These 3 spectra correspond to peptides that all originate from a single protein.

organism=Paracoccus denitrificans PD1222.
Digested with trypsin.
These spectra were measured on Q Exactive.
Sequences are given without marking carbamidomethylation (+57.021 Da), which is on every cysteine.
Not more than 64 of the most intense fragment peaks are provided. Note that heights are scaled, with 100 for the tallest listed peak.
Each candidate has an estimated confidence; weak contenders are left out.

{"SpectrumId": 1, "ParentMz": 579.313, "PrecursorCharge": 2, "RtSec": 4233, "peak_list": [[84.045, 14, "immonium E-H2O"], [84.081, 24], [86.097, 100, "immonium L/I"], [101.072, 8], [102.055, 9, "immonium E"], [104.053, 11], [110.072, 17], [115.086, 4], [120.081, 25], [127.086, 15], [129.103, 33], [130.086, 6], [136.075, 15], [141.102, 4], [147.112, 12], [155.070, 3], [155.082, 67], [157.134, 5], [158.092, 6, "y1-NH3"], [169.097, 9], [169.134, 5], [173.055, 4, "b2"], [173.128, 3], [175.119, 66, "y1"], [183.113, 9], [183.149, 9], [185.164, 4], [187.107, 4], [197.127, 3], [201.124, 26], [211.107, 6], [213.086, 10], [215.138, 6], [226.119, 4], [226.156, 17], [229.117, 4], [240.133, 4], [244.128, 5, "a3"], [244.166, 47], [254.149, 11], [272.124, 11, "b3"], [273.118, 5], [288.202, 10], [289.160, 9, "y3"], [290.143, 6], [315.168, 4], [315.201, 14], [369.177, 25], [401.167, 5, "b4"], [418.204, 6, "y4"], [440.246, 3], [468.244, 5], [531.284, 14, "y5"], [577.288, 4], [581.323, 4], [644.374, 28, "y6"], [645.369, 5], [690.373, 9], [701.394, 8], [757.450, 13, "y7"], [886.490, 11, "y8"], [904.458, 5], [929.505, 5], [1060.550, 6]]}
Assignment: DGVEILIEGGR [confident]

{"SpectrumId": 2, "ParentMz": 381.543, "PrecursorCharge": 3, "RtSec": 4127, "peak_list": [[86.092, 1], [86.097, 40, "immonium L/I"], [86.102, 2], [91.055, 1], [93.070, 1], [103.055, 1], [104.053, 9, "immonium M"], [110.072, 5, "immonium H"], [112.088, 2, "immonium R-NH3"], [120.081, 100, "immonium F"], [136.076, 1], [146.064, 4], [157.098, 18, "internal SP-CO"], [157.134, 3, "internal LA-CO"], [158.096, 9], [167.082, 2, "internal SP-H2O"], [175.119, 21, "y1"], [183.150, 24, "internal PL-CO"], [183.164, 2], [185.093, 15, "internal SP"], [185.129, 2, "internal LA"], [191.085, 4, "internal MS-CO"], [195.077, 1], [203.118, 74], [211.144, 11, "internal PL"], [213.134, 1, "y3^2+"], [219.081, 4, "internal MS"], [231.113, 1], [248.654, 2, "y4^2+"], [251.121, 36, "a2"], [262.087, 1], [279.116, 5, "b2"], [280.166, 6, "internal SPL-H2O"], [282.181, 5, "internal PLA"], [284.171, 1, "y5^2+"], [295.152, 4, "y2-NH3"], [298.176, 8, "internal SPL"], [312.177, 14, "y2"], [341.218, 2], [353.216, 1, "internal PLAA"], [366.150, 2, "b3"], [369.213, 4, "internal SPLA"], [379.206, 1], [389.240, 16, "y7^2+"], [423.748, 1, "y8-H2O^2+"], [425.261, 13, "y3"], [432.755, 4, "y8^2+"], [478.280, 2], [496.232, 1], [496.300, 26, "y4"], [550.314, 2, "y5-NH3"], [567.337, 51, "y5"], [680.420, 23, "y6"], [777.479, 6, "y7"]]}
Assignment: FMSPLAALHR [confident]

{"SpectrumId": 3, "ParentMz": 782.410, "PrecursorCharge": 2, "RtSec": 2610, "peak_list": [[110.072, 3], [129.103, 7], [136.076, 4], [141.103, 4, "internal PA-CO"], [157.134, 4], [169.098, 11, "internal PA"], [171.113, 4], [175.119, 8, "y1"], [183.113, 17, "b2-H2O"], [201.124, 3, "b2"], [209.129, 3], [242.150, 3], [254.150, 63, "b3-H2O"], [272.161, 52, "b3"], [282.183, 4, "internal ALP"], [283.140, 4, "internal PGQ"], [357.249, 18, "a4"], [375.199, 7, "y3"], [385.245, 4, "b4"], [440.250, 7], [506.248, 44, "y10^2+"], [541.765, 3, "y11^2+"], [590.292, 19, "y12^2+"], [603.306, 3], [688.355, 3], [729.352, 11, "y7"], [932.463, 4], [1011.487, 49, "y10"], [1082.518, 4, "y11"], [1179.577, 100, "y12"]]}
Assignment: ISALPAPGQGPAEAER [confident]

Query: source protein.
Amidohydrolase (Pden_3588, A1B812).

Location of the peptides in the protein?
DGVEILIEGGR (88-98), ISALPAPGQGPAEAER (99-114), FMSPLAALHR (406-415).

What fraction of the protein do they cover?
37 of 482 residues; coverage 8%.